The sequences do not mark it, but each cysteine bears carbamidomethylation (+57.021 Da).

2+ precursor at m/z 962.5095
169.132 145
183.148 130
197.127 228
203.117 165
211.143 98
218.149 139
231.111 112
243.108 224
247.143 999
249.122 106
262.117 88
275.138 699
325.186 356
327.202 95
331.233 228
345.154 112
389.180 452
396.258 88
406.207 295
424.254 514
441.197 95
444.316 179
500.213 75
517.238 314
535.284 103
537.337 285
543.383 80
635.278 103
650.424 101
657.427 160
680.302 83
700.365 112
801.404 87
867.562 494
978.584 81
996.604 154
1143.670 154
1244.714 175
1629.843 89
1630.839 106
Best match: [Delta:H(2)C(2)]-TFNQYTFEPINVILAK 0.80
Precursor neutral mass: 1923.004 Da
Matched peaks: {"218.15": "y2", "331.23": "y3", "444.32": "y4", "543.38": "y5", "657.43": "y6", "867.56": "y8", "996.60": "y9", "1143.67": "y10", "1244.71": "y11", "275.14": "b2", "389.18": "b3", "517.24": "b4", "680.30": "b5", "500.21": "b4-NH3", "247.14": "a2", "183.15": "PI-CO internal", "211.14": "PI internal", "231.11": "TF-H2O internal", "243.11": "NQ internal", "249.12": "TF internal", "262.12": "FN internal", "325.19": "PIN internal", "327.20": "INV internal", "424.25": "PINV internal", "537.34": "PINVI internal", "650.42": "PINVIL internal"}

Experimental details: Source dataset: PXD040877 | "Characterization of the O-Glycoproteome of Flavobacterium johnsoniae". The sample derives from Flavobacterium johnsoniae UW101. Sample details: strain: UW101; material: soluble fraction; extract: SDS-PAGE gel bands, trypsin digest. The digestion used trypsin. These spectra were measured on Orbitrap Fusion Lumos.